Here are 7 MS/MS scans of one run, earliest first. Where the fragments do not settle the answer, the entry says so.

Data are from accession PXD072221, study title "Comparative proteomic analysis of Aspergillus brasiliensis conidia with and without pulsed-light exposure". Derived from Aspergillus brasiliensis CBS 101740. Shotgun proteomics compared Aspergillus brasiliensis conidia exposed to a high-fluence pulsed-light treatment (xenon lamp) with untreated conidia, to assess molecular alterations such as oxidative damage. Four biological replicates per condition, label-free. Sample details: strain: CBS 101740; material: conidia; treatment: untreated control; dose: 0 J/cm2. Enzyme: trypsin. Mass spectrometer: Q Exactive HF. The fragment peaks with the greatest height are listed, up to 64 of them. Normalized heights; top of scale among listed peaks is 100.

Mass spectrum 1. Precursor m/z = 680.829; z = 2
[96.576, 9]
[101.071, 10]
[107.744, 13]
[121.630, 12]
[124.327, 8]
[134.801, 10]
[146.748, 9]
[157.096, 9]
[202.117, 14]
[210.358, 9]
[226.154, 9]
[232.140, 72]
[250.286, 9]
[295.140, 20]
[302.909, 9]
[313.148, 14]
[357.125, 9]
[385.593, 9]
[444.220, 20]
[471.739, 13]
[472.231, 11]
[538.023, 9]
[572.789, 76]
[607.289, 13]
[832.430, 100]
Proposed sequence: TDPSQPKYPDGR
Confidence in the match: 90%
Close rivals: none in contention
Annotated peaks: 232.140 y2 +GR, 444.220 y4 +PD, 607.289 y5 +Y, 832.430 y7 +PK, 572.789 y10^2 +PSQ, 471.739 y8-H2O^2, 472.231 y8-NH3^2, 226.154 internal PK, 295.140 internal PSQ-H2O, 313.148 internal PSQ, 101.071 immonium Q

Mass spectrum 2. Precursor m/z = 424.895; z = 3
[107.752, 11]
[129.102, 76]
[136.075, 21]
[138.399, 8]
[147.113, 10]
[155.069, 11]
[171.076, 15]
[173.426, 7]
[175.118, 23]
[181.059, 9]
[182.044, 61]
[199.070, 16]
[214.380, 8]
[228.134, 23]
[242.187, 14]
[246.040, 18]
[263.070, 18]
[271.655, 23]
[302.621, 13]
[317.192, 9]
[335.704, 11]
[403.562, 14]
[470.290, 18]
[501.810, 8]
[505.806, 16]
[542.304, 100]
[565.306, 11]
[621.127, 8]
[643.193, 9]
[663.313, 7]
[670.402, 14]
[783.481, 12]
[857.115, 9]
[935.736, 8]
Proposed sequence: DM[Oxidation]AGVLKPQAAR
Confidence in the match: 99%
Close rivals: none in contention
Annotated peaks: 175.118 y1 +R, 317.192 y3 +AA, 542.304 y5 +PQ, 271.655 y5^2, 670.402 y6 +K, 335.704 y6^2, 783.481 y7 +L, 470.290 y9^2 +GV, 505.806 y10^2 +A, 263.070 b2 +DM[Oxidation], 199.070 b2-CH4SO, 403.562 precursor-CH4SO^3, 228.134 internal AGV

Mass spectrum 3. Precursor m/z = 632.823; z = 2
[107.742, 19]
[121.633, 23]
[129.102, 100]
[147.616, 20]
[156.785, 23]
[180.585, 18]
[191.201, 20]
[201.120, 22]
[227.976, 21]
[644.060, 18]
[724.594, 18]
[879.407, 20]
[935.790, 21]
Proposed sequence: KSAVIVDNMC[Carbamidomethyl]K
Confidence in the match: 60%
Close rivals: none in contention
Annotated peaks: 879.407 y7, 129.102 y1-H2O

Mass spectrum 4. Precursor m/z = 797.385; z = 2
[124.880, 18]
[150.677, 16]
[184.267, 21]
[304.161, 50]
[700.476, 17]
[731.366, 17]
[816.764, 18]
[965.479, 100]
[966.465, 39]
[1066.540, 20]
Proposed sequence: EGNNLTPHGGVVDER
Confidence in the match: 90%
Close rivals: none in contention
Annotated peaks: 304.161 y2 +ER, 731.366 y7, 965.479 y9 +PH, 1066.540 y10 +T

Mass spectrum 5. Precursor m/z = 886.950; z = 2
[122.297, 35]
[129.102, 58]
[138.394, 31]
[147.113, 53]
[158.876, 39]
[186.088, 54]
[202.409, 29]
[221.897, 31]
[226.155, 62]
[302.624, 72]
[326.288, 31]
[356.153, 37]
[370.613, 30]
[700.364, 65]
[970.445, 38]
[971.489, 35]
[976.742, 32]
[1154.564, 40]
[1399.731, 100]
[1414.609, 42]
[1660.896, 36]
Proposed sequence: ANSTPKEELDEEALVK
Confidence in the match: 90%
Close rivals: none in contention
Annotated peaks: 147.113 y1 +K, 1399.731 y12, 700.364 y12^2, 186.088 b2 +AN, 1414.609 b13, 129.102 y1-H2O, 356.153 b4-H2O

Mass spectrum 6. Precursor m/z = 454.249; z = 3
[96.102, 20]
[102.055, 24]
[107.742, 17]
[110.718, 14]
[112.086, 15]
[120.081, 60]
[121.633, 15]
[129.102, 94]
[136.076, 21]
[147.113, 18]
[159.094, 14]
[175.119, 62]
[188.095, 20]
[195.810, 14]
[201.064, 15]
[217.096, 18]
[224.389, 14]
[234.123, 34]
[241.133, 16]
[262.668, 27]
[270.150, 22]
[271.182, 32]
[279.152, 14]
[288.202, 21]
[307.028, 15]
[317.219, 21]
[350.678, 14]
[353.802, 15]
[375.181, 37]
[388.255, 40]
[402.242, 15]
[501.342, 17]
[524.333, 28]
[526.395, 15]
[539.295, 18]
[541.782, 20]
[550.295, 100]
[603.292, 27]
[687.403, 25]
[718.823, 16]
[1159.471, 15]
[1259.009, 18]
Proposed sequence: RAM[Oxidation]LDAGEIAGLK
Confidence in the match: 99%
Close rivals: none in contention
Annotated peaks: 147.113 y1 +K, 317.219 y3 +GL, 388.255 y4 +A, 501.342 y5 +I, 687.403 y7 +GE, 375.181 b3 +RAM[Oxidation], 188.095 b3^2, 603.292 b5 +LD, 129.102 y1-H2O, 539.295 b5-CH4SO, 102.055 immonium E, 112.086 immonium R-NH3

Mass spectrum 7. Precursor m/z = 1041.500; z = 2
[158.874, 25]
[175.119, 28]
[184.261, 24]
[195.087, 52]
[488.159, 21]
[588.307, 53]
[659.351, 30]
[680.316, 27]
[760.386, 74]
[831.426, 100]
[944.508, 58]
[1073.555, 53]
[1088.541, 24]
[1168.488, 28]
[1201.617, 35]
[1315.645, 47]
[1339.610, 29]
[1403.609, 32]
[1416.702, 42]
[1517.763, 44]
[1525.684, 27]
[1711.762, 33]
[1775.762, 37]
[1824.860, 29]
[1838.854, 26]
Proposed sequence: LAYGC[Carbamidomethyl]TTNQEIATAGNELR
Confidence in the match: 99%
Close rivals: none in contention
Annotated peaks: 175.119 y1 +R, 588.307 y5, 659.351 y6 +A, 760.386 y7 +T, 831.426 y8 +A, 944.508 y9 +I, 1073.555 y10 +E, 1201.617 y11 +Q, 1315.645 y12 +N, 1416.702 y13 +T, 1517.763 y14 +T